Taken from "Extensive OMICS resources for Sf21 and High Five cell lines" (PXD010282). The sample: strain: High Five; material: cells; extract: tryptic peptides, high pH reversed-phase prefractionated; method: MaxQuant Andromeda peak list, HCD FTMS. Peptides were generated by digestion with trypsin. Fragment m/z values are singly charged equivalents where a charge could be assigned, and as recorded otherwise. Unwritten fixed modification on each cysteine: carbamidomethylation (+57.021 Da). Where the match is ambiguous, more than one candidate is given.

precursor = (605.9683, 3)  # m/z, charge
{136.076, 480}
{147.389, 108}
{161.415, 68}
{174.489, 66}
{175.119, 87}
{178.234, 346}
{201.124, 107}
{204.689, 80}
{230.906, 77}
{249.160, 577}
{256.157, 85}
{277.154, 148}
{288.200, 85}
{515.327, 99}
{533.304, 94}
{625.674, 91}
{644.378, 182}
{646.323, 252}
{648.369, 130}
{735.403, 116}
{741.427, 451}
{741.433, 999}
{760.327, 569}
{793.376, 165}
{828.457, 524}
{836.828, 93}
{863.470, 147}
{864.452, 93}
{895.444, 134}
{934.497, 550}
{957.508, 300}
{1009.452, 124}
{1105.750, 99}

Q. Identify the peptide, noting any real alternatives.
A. KNCDIEVESPEVQLR [99%]

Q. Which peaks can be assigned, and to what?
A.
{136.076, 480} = unassigned
{147.389, 108} = unassigned
{161.415, 68} = unassigned
{174.489, 66} = unassigned
{175.119, 87} = y1
{178.234, 346} = unassigned
{201.124, 107} = unassigned
{204.689, 80} = unassigned
{230.906, 77} = unassigned
{249.160, 577} = unassigned
{256.157, 85} = unassigned
{277.154, 148} = unassigned
{288.200, 85} = y2
{515.327, 99} = y4
{533.304, 94} = unassigned
{625.674, 91} = unassigned
{644.378, 182} = y5
{646.323, 252} = unassigned
{648.369, 130} = unassigned
{735.403, 116} = unassigned
{741.427, 451} = y6
{741.433, 999} = unassigned
{760.327, 569} = b6
{793.376, 165} = unassigned
{828.457, 524} = y7
{836.828, 93} = unassigned
{863.470, 147} = unassigned
{864.452, 93} = unassigned
{895.444, 134} = unassigned
{934.497, 550} = unassigned
{957.508, 300} = y8
{1009.452, 124} = unassigned
{1105.750, 99} = unassigned

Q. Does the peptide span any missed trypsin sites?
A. It contains 1, located after K1.

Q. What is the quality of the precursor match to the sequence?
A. theoretical_mz=605.9684; error=-0.1 ppm.

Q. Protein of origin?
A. Dedicator of cytokinesis protein 1 isoform X1 (LOC113495489, A0A7E5VP45, Trichoplusia ni), residues 1695 to 1709.